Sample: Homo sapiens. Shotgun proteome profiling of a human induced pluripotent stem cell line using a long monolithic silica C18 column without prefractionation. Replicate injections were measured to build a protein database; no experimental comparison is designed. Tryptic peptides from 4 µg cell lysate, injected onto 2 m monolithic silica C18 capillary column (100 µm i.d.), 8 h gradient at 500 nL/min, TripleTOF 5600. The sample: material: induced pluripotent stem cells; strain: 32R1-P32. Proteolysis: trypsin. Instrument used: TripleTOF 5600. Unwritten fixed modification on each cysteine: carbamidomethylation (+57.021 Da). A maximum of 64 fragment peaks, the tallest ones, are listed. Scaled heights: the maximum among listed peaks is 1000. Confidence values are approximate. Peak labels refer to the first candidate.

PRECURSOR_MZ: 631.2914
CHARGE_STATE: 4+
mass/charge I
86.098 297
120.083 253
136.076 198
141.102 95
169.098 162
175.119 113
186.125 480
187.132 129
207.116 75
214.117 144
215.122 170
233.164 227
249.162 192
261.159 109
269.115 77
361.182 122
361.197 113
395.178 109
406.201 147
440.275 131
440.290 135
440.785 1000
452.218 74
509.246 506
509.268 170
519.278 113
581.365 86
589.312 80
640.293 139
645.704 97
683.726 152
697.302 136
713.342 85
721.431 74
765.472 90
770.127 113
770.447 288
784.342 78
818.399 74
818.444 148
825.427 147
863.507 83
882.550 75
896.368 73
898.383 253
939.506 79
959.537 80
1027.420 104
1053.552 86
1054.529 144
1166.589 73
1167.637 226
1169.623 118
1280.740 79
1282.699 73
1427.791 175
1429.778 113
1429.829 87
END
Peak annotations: L/I immonium 86.10, F immonium 120.08, Y immonium 136.08, y1+ 175.12, a2+ 249.16, b3+ 406.20, y4+ 452.22, y5+ 509.25, b4+ 519.28, y6+ 640.29, y7+ 697.30, y8+ 784.34, y10+ 898.38
Best candidate: YIELFLNSTPGGGSGMGGSGMGGYGR
Match confidence: highly likely
Mods: none
Molecular formula: C108H164N30O36S2
Calculated mass: 2521.1366 Da
Error: -0.0 ppm
Backbone bonds with an ion: 9 of 25
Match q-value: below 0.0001
Protein: Heterogeneous nuclear ribonucleoprotein H3 (HNRNPH3, P31942)
Protein positions: 262-287
Protein's organism: Homo sapiens
Order not fixed by the main ion series: Y1-E3, F5-M16, G23-G25